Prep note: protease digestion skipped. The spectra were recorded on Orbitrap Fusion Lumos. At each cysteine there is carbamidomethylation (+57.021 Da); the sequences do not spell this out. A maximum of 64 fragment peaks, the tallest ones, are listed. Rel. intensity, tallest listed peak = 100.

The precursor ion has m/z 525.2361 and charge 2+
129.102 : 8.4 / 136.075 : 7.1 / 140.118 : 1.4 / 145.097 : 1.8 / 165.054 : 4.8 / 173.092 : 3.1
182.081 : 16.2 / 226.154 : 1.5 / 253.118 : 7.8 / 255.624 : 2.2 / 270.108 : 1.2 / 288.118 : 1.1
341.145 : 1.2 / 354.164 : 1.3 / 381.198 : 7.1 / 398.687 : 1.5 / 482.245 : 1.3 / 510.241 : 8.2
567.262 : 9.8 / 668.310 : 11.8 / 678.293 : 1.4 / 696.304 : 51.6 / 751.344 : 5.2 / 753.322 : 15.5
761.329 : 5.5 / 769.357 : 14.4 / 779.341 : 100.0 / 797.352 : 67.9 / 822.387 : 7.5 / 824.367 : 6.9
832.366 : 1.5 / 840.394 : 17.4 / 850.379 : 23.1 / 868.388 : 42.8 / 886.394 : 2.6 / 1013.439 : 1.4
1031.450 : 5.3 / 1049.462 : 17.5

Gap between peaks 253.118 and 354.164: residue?
Delta = 101.046; match: threonine (T) (residue mass 101.048).

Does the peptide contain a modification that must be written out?
No, there is none to report.

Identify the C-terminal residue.
Tyrosine, i.e. Y.

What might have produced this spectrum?
RSHEGETAY (confidence 0.99)

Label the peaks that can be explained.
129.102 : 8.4 ? / 136.075 : 7.1 Y immonium / 140.118 : 1.4 ? / 145.097 : 1.8 internal TA-28 / 165.054 : 4.8 ? / 173.092 : 3.1 internal TA
182.081 : 16.2 y1 / 226.154 : 1.5 ? / 253.118 : 7.8 y2 / 255.624 : 2.2 b4^2 / 270.108 : 1.2 internal GET-18 / 288.118 : 1.1 internal GET
341.145 : 1.2 ? / 354.164 : 1.3 y3 / 381.198 : 7.1 b3 / 398.687 : 1.5 ? / 482.245 : 1.3 a4 / 510.241 : 8.2 b4
567.262 : 9.8 b5 / 668.310 : 11.8 a6 / 678.293 : 1.4 b6-18 / 696.304 : 51.6 b6 / 751.344 : 5.2 ? / 753.322 : 15.5 ?
761.329 : 5.5 ? / 769.357 : 14.4 a7 / 779.341 : 100.0 b7-18 / 797.352 : 67.9 b7 / 822.387 : 7.5 ? / 824.367 : 6.9 ?
832.366 : 1.5 ? / 840.394 : 17.4 a8 / 850.379 : 23.1 b8-18 / 868.388 : 42.8 b8 / 886.394 : 2.6 ? / 1013.439 : 1.4 ?
1031.450 : 5.3 ? / 1049.462 : 17.5 prec

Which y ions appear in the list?
y1, y2 and y3.

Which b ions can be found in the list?
b3, b4, b5, b6, b7 and b8.

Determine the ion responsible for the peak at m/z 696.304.
m/z 696.304 is labelled b6, which refers to the first 6 residues (RSHEGE), charge 1+.

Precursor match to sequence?
The expected m/z is 525.2360, making the error +0.2 ppm.